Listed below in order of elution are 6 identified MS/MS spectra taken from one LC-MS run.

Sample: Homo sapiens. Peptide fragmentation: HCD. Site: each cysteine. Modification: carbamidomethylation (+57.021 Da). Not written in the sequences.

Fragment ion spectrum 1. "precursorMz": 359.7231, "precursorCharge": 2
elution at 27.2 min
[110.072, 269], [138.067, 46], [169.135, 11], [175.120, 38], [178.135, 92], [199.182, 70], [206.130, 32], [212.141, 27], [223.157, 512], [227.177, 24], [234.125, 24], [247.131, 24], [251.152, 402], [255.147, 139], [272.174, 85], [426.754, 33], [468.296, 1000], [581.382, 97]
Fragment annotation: 110.07 = imm(H), 175.12 = y1, 223.16 = a2, 251.15 = b2, 255.15 = y2-NH3, 272.17 = y2, 468.30 = y4, 581.38 = y5
Leading candidate: HLPVPR
Posterior probability: 95%
Also possible: none close
Monoisotopic mass: 717.4286 Da
From protein: tRNA wybutosine-synthesizing protein 5 (TYW5, A2RUC4)
Measured neutral mass: 717.432 Da

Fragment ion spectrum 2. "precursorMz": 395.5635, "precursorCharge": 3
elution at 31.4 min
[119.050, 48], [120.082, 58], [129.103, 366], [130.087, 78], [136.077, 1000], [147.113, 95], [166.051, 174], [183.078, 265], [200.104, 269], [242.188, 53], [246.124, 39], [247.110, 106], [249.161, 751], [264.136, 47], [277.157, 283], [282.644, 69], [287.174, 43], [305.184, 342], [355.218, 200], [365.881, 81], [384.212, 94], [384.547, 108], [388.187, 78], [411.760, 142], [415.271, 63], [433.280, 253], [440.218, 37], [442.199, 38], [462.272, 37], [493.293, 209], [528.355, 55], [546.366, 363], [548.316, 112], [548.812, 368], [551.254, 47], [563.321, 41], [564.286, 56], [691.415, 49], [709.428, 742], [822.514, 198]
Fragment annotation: 129.10 = y1-H2O, 130.09 = y1-NH3, 136.08 = imm(Y), 147.11 = y1, 183.08 = b2-NH3, 200.10 = b2, 242.19 = internal LK, 249.16 = internal YL-CO, 277.16 = internal YL, 287.17 = y3-H2O, 305.18 = y3, 355.22 = y6++, 411.76 = y7++, 415.27 = y4-H2O, 433.28 = y4, 440.22 = internal YLY, 462.27 = internal YLKG, 493.29 = y8++, 528.36 = y5-H2O, 546.37 = y5, 548.32 = y9-H2O++, 548.81 = y9-NH3++, 691.42 = y6-H2O, 709.43 = y6, 822.51 = y7
Leading candidate: AQYLYLKGTK
Posterior probability: 99%
Also possible: none close
Monoisotopic mass: 1183.6601 Da
From protein: tRNA wybutosine-synthesizing protein 5 (TYW5, A2RUC4)
Measured neutral mass: 1183.669 Da

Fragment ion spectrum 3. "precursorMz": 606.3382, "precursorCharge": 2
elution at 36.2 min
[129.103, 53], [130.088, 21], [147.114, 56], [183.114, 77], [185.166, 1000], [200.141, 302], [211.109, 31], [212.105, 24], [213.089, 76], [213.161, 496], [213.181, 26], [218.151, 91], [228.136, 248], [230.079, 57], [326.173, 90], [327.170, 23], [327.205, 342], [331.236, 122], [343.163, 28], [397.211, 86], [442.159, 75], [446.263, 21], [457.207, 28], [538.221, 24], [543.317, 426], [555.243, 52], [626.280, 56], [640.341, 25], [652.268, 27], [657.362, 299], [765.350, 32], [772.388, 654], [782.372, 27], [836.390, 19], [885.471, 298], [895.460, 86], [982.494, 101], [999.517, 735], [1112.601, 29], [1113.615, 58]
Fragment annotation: 129.10 = y1-H2O, 130.09 = y1-NH3, 147.11 = y1, 185.17 = a2, 200.14 = y2-H2O, 212.11 = internal NP, 213.09 = internal PD, 213.16 = b2, 218.15 = y2, 228.14 = internal LN, 230.08 = internal DN, 326.17 = internal PDL, 327.21 = b3, 331.24 = y3, 343.16 = internal NID, 397.21 = internal PDLA, 442.16 = internal DNPD, 446.26 = y4, 457.21 = internal NIDN, 543.32 = y5, 657.36 = y6, 772.39 = y7, 885.47 = y8, 982.49 = y9-NH3, 999.52 = y9, 1112.60 = y10
Leading candidate: VLNIDNPDLAK
Posterior probability: 99%
Also possible: none close
Monoisotopic mass: 1210.6558 Da
From protein: tRNA wybutosine-synthesizing protein 5 (TYW5, A2RUC4)
Measured neutral mass: 1210.662 Da

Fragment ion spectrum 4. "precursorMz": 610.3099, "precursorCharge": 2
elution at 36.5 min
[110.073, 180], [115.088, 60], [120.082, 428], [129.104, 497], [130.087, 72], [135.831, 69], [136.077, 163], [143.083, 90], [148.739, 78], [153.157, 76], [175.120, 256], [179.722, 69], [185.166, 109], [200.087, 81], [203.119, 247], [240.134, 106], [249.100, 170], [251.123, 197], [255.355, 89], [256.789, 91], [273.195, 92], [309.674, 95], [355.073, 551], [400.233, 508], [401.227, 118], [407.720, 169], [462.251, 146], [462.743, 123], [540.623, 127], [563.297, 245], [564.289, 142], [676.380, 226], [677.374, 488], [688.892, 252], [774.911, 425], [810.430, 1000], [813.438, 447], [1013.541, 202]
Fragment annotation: 110.07 = imm(H), 120.08 = imm(F), 136.08 = imm(Y), 175.12 = y1, 251.12 = a2, 400.23 = y3, 462.74 = y7-NH3++, 563.30 = y4, 676.38 = y5, 813.44 = y6
Leading candidate: FMQHLYPQR
Posterior probability: 99%
Also possible: none close
Monoisotopic mass: 1218.5968 Da
From protein: tRNA wybutosine-synthesizing protein 5 (TYW5, A2RUC4)
Measured neutral mass: 1218.605 Da

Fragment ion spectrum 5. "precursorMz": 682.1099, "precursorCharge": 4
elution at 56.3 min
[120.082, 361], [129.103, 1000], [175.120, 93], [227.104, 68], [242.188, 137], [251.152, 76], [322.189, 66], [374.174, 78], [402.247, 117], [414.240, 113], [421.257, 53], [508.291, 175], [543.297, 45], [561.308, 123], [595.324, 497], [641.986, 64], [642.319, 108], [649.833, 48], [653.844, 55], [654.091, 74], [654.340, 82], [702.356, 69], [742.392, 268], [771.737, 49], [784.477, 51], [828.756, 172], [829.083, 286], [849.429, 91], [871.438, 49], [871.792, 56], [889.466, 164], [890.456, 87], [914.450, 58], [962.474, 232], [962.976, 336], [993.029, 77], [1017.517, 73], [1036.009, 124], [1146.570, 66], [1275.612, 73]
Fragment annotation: 120.08 = imm(F), 175.12 = y1, 227.10 = internal PE, 242.19 = b2, 322.19 = y2, 374.17 = internal FPE, 414.24 = b4, 421.26 = y3, 508.29 = y4, 595.32 = y5, 641.99 = y15+++, 642.32 = y15+++ isotope, 653.84 = y21++++, 654.09 = y21++++ isotope, 654.34 = y21++++ 2nd isotope, 702.36 = y11++, 742.39 = y6, 784.48 = b7-H2O, 828.76 = y20+++, 849.43 = y13++, 871.44 = y21+++, 889.47 = y7, 962.47 = y15++, 962.98 = y15++ isotope, 1017.52 = y8, 1036.01 = y16++, 1146.57 = y9, 1275.61 = y10
Leading candidate: LKGDIKFPEFFKEEQFFSSVFR
Posterior probability: 99%
Also possible: none close
Monoisotopic mass: 2724.3952 Da
From protein: tRNA wybutosine-synthesizing protein 5 (TYW5, A2RUC4)
Measured neutral mass: 2724.410 Da

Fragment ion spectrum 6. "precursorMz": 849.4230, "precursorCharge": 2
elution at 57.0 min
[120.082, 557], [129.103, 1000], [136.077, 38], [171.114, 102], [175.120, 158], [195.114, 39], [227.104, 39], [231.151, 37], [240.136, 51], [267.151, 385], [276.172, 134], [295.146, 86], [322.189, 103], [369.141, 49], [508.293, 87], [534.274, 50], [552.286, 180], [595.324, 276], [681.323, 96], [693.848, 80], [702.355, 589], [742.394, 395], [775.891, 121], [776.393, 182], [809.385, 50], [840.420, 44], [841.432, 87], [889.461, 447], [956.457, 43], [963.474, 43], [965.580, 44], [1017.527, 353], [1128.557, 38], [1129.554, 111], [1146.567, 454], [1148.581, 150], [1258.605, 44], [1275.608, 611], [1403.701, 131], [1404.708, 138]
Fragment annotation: 120.08 = imm(F), 175.12 = y1, 267.15 = a2, 276.17 = internal FK, 295.15 = b2, 322.19 = y2, 508.29 = y4, 534.27 = b4-H2O, 552.29 = b4, 595.32 = y5, 681.32 = b5, 693.85 = y11-NH3++, 702.36 = y11++, 742.39 = y6, 775.89 = y12++, 776.39 = y12++ isotope, 809.39 = b6, 840.42 = precursor-H2O++, 889.46 = y7, 956.46 = b7, 1017.53 = y8, 1128.56 = y9-H2O, 1146.57 = y9, 1275.61 = y10, 1403.70 = y11, 1404.71 = y11 isotope
Leading candidate: FFKEEQFFSSVFR
Posterior probability: 99%
Also possible: none close
Monoisotopic mass: 1696.8249 Da
From protein: tRNA wybutosine-synthesizing protein 5 (TYW5, A2RUC4)
Measured neutral mass: 1696.831 Da